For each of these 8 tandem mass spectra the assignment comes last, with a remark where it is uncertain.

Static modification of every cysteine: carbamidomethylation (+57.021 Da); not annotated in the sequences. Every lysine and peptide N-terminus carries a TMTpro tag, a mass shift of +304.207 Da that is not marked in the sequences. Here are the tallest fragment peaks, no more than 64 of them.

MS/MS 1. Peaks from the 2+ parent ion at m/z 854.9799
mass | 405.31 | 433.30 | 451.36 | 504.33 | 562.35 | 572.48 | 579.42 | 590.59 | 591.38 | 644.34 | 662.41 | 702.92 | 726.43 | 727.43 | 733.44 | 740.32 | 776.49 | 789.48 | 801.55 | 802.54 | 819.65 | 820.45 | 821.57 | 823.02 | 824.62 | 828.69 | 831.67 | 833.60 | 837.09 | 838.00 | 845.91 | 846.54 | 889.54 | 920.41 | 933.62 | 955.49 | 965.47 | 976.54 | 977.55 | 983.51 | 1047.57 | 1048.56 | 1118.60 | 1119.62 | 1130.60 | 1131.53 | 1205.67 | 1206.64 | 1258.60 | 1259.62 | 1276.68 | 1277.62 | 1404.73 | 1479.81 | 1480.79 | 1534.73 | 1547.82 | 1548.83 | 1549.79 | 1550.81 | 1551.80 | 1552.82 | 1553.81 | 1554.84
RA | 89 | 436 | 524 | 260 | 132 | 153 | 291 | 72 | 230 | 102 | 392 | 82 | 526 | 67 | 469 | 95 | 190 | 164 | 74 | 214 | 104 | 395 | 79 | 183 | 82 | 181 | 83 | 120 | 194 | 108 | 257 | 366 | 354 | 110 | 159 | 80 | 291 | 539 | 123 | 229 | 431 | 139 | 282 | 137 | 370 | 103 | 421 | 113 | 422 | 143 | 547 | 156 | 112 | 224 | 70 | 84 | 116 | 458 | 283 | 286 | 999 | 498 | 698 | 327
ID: QASAASYFQK
ID confidence: very high, 99%
Other possibilities: none
Chemical formula: C65[13C]14H123N15[15N]4O22
Bond coverage: 9 of 9
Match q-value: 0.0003
From protein: WD repeat and HMG-box DNA-binding protein 1 (WDHD1, O75717)
Location: 972-981
Taxon: Homo sapiens
What each peak is:
y1 +K	451.36
y2 +Q	579.42
y3 +F	726.43
y4 +Y	889.54
y5 +S	976.54
y6 +A	1047.57
y7 +A	1118.60
y8 +S	1205.67
y9 +A	1276.68
b1 +Q	433.30
b2 +A	504.33
b3 +S	591.38
b4 +A	662.41
b5 +A	733.44
b6 +S	820.45
b7 +Y	983.51
b8 +F	1130.60
b9 +Q	1258.60
y2-NH3	562.35
b4-H2O	644.34
b6-H2O	802.54
b7-H2O	965.47
a1	405.31
a7	955.49
precursor-H2O(2+)	845.91
y3 13C	727.43
b6 13C	821.57
y5 13C	977.55
y6 13C	1048.56
y7 13C	1119.62
b8 13C	1131.53
y8 13C	1206.64
b9 13C	1259.62
y9 13C	1277.62

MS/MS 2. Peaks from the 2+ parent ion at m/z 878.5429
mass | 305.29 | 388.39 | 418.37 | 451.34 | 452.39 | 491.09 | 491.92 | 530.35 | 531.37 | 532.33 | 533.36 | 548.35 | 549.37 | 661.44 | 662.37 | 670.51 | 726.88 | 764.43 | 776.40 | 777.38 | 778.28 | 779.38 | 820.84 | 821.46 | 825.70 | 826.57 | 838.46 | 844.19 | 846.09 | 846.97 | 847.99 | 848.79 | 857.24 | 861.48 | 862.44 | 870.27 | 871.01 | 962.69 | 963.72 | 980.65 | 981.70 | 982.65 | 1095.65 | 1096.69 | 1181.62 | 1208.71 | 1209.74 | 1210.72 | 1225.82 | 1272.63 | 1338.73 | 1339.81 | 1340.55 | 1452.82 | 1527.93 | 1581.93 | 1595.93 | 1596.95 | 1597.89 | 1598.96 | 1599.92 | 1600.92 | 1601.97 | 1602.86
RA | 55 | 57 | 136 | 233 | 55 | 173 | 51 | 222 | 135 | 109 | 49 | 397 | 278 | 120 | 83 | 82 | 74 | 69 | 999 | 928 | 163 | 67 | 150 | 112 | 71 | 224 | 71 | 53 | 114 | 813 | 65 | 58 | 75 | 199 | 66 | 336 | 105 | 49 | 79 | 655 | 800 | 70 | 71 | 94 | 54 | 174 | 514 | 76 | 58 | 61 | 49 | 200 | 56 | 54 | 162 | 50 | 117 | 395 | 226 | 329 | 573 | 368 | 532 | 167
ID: LNEDKPK
ID confidence: very high, 99%
Other possibilities: none
Chemical formula: C60[13C]21H137N13[15N]6O22
Bond coverage: 6 of 6
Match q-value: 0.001
From protein: Peptidyl-prolyl cis-trans isomerase FKBP3 (FKBP3, Q00688)
Location: 90-96
Taxon: Homo sapiens
What each peak is:
y1 +K	451.34
y2 +P	548.35
y3 +K	980.65
y4 +D	1095.65
y6 +NE	1338.73
b1 +L	418.37
b2 +N	532.33
b3 +E	661.44
b4 +D	776.40
b5 +K	1208.71
y2-H2O	530.35
y3-H2O	962.69
y3-NH3	963.72
y1 13C	452.39
b2 13C	533.36

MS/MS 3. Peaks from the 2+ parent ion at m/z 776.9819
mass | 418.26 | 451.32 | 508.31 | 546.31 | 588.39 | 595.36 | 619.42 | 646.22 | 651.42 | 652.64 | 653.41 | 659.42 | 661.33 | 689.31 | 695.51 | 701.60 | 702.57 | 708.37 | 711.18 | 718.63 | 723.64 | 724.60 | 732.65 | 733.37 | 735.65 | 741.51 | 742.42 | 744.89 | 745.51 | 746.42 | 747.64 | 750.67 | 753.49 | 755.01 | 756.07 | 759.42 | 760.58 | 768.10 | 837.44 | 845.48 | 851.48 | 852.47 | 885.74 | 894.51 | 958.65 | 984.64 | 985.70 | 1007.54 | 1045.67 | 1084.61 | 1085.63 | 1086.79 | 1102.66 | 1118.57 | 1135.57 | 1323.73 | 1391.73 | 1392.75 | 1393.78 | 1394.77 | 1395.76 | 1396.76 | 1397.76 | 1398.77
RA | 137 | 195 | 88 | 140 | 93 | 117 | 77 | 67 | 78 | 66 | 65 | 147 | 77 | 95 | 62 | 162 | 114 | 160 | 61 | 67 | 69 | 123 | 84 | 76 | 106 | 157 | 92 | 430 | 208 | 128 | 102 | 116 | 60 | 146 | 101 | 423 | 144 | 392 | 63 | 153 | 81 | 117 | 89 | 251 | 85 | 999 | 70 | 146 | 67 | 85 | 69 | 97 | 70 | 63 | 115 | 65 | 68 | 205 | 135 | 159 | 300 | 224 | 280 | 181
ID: LQIGELSGK
ID confidence: very high, 99%
Other possibilities: none
Chemical formula: C57[13C]14H123N13[15N]4O20
Bond coverage: 8 of 8
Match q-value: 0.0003
From protein: Microtubule cross-linking factor 2 (MTCL2, O94964)
Location: 578-586
Taxon: Homo sapiens
What each peak is:
y1 +K	451.32
y2 +G	508.31
y3 +S	595.36
y4 +L	708.37
y5 +E	837.44
y6 +G	894.51
y7 +I	1007.54
y8 +Q	1135.57
b1 +L	418.26
b2 +Q	546.31
b3 +I	659.42
b5 +GE	845.48
b6 +L	958.65
b7 +S	1045.67
b8 +G	1102.66
y8-NH3	1118.57
b8-H2O	1084.61
precursor-H2O(2+)	768.10

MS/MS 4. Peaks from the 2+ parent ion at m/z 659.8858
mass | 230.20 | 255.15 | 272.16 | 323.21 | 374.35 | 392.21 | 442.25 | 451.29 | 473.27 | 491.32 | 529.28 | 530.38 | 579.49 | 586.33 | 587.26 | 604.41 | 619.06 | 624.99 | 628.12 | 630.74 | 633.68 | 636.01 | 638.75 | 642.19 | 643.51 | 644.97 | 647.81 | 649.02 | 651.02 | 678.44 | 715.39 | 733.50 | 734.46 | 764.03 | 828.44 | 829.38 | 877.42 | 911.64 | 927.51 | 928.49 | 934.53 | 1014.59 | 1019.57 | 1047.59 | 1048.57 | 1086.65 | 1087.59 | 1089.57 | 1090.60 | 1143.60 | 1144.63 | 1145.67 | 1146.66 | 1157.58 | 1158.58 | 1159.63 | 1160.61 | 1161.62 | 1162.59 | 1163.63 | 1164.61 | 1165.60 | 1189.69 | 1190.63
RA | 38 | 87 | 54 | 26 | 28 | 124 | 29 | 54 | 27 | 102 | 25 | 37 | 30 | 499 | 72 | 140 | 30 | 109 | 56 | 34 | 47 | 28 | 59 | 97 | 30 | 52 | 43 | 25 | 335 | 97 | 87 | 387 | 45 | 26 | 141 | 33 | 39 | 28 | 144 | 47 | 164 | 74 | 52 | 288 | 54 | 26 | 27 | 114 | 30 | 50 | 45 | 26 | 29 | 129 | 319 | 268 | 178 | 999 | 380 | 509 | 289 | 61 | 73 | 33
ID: SVLEGSGLPR
ID confidence: very high, 99%
Other possibilities: none
Chemical formula: C51[13C]7H100N14[15N]2O18
Bond coverage: 9 of 9
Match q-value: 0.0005
From protein: Tudor domain-containing protein 3 (TDRD3, Q9H7E2)
Location: 345-354
Taxon: Homo sapiens
What each peak is:
y2 +PR	272.16
y4 +GL	442.25
y5 +S	529.28
y6 +G	586.33
y8 +LE	828.44
y9 +V	927.51
b1 +S	392.21
b2 +V	491.32
b3 +L	604.41
b4 +E	733.50
b6 +GS	877.42
b7 +G	934.53
b8 +L	1047.59
b9 +P	1144.63
y2-NH3	255.15
b2-H2O	473.27
a8	1019.57
y7 or b4-H2O	715.39
precursor-H2O(2+)	651.02
y6 13C	587.26
b4 13C	734.46
y8 13C	829.38
y9 13C	928.49
b8 13C	1048.57
b9 13C	1145.67

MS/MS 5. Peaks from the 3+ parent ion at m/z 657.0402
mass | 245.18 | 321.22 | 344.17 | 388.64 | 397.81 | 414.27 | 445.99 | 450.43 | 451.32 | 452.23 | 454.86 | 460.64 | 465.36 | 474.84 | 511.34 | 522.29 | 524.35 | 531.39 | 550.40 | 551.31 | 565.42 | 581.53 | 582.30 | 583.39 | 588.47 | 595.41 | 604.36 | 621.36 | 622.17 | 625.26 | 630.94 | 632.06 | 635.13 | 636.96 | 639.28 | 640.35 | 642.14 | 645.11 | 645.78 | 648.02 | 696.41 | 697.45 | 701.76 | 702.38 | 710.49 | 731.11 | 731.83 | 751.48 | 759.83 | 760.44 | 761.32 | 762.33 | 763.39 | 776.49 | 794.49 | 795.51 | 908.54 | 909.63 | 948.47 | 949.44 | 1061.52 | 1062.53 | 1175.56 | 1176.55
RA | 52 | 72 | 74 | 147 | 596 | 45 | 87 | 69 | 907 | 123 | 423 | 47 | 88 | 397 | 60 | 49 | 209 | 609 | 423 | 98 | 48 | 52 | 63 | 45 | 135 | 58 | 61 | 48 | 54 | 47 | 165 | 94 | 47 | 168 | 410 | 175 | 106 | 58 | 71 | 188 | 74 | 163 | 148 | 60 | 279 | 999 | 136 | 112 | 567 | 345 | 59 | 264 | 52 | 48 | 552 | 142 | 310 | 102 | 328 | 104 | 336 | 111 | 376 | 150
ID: QEEAWINPFVK
ID confidence: very high, 99%
Other possibilities: none
Chemical formula: C80[13C]14H143N17[15N]4O24
Bond coverage: 7 of 10
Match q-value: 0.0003
From protein: Trinucleotide repeat-containing gene 6A protein (TNRC6A, Q8NDV7)
Location: 1196-1206
Taxon: Homo sapiens
What each peak is:
y1 +K	451.32
y2 +V	550.40
y3 +F	697.45
y4 +P	794.49
y4(2+)	397.81
y5 +N	908.54
y5(2+)	454.86
y6(2+) +I	511.34
y7(2+) +W	604.36
b4	762.33
b5 +W	948.47
b5(2+)	474.84
b6 +I	1061.52
b6(2+)	531.39
b7 +N	1175.56
b7(2+)	588.47
b8(2+) +P	636.96
b9(2+) +F	710.49
b10(2+) +V	759.83
y4-H2O	776.49
b6-H2O(2+)	522.29
y1 13C	452.23
y2 13C	551.31
b4 13C	763.39
y4 13C	795.51
y5 13C	909.63
b5 13C	949.44
b6 13C	1062.53
b7 13C	1176.55

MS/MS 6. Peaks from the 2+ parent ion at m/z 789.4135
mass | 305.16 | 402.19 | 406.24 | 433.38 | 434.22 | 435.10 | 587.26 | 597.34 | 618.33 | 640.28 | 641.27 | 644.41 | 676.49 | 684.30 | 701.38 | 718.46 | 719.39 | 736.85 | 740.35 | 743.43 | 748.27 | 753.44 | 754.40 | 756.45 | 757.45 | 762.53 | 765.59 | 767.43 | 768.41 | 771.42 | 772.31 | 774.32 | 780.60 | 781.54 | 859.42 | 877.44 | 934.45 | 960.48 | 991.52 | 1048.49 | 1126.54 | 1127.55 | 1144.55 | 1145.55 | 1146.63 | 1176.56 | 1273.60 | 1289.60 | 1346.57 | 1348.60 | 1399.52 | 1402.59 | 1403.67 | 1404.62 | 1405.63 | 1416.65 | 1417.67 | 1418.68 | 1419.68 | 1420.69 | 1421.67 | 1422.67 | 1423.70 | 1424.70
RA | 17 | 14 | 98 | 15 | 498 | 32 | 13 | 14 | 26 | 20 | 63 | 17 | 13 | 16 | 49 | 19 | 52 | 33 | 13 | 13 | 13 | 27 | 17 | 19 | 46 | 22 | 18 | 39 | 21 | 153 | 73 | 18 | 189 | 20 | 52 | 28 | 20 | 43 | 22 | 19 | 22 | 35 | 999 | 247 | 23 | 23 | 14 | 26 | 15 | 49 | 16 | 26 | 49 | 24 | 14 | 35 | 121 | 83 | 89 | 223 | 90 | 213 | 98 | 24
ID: EPSTASGGGQLNR
ID confidence: very high, 99%
Other possibilities: none
Chemical formula: C58[13C]7H109N19[15N]2O24
Bond coverage: 10 of 12
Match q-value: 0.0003
From protein: RAB11-binding protein RELCH (RELCH, Q9P260)
Location: 165-177
Taxon: Homo sapiens
What each peak is:
y3 +LNR	402.19
y5 +GQ	587.26
y10	960.48
y12 +PS	1144.55
b1 +E	434.22
b3 +PS	618.33
b4 +T	719.39
b6 +AS	877.44
b7 +G	934.45
b8 +G	991.52
b9 +G	1048.49
b10 +Q	1176.56
b11 +L	1289.60
b12 +N	1403.67
y8-NH3	771.42
y12-H2O	1126.54
y12-NH3	1127.55
a1	406.24
a5	762.53
precursor-H2O(2+)	780.60
b1 13C	435.10
y12 13C	1145.55
b12 13C	1404.62

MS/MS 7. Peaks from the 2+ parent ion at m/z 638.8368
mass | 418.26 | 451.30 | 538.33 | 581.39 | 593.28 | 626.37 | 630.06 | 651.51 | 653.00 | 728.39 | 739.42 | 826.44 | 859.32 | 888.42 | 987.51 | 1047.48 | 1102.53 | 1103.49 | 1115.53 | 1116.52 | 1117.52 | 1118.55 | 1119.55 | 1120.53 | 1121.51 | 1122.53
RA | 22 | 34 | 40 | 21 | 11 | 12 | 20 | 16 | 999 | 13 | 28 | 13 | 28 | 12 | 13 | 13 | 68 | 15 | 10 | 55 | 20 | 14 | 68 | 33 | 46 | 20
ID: LYFCVDR
ID confidence: high, 90%
Other possibilities: none
Chemical formula: C52[13C]7H90N12[15N]2O15S
Bond coverage: 6 of 6
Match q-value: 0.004
From protein: Insulin receptor substrate 4 (IRS4, O14654)
Location: 655-661
Taxon: Homo sapiens
What each peak is:
y6	859.32
b1 +L	418.26
b2 +Y	581.39
b3 +F	728.39
b4 +C	888.42
b5 +V	987.51
b6 +D	1102.53
b6 13C	1103.49

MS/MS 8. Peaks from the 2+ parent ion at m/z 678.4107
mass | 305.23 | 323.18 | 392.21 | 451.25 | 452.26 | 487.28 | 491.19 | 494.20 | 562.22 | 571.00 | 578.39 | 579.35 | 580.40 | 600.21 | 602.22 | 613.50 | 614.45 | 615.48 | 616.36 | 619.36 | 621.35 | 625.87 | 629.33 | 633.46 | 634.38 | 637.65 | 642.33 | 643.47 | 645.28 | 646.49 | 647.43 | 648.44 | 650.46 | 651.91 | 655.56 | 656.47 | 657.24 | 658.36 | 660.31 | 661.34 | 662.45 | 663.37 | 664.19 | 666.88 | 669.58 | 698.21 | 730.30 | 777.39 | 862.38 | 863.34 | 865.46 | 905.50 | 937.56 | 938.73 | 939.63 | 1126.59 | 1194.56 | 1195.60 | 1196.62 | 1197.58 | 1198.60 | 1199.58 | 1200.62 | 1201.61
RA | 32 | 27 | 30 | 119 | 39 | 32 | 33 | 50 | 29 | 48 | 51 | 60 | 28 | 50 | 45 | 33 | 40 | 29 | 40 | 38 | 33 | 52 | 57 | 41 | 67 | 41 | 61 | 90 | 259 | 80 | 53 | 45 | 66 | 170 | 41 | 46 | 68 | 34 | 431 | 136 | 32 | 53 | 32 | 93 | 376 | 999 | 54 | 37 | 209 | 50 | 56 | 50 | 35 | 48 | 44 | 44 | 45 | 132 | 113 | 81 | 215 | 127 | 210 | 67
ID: SISANQK
ID confidence: low, 60%
Other possibilities: none
What each peak is:
y1 +K	451.25
y2 +Q	579.35
b1 +S	392.21
b4 +ISA	663.37
b5 +N	777.39
b6 +Q	905.50
b2-H2O	487.28
b4-H2O	645.28
precursor-H2O(2+)	669.58
y1 13C	452.26
y2 13C	580.40

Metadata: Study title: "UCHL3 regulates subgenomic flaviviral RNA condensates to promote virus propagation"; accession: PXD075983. The sample under study is from Homo sapiens. Recorded for this sample: strain: HEK293; material: streptavidin pulldown of cell lysate; extract: biotinylated proteins (BASU proximity labelling, streptavidin enrichment); mixed conditions: ZIKV sfRNA-BoxB or control RNA motif, Zika virus or mock infection. Digest: trypsin. Mass spectrometer Q Exactive HF, fragmentation CID. Fragment tolerance: 0.5 m/z.